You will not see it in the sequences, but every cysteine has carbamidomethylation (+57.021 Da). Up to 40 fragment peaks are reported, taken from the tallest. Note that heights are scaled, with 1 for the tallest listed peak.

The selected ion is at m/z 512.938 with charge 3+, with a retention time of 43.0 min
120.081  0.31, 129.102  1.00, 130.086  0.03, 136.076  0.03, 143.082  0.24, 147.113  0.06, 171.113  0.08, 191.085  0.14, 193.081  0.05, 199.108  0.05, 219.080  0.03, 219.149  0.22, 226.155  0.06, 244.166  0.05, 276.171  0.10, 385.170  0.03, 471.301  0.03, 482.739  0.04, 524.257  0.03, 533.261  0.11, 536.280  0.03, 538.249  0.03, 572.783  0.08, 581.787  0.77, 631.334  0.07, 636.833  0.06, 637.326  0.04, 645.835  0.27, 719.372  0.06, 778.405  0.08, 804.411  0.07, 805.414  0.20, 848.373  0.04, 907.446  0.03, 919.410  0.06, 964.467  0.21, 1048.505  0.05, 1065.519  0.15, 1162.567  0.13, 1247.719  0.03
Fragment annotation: 147.11 [y1] | 244.17 [y2] | 471.30 [y4] | 631.33 [y5] | 778.41 [y6] | 907.45 [y7] | 964.47 [y8] | 482.74 [y8 2+] | 1065.52 [y9] | 533.26 [y9 2+] | 1162.57 [y10] | 581.79 [y10 2+] | 645.84 [y11 2+] | 719.37 [y12 2+] | 129.10 [y1-H2O] | 130.09 [y1-NH3] | 226.16 [y2-H2O] | 524.26 [y9-H2O 2+] | 572.78 [y10-H2O 2+] | 636.83 [y11-H2O 2+] | 637.33 [y11-NH3 2+] | 219.15 [a2] | 171.11 [int PT-CO] | 199.11 [int PT] | 276.17 [int FK] | 385.17 [int PTGE] | 120.08 [imm F]
Peptide: VFKPTGEFCRAPK (confidence 0.99)
PTMs: only the fixed ones
Elemental formula: C70H109N19O18S
Calculated monoisotopic mass: 1535.7919 Da
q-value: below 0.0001
From protein: CXXC-type zinc finger protein 1 (LOC113498880, A0A7E5W2I5)
Protein positions: 407-419
Measured neutral mass: 1535.792 Da

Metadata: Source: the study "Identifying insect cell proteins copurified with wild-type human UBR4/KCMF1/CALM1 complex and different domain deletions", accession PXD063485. Sample origin: Trichoplusia ni. The sample was digested using trypsin. Instrument: Orbitrap Exploris 480 (fragmentation by HCD).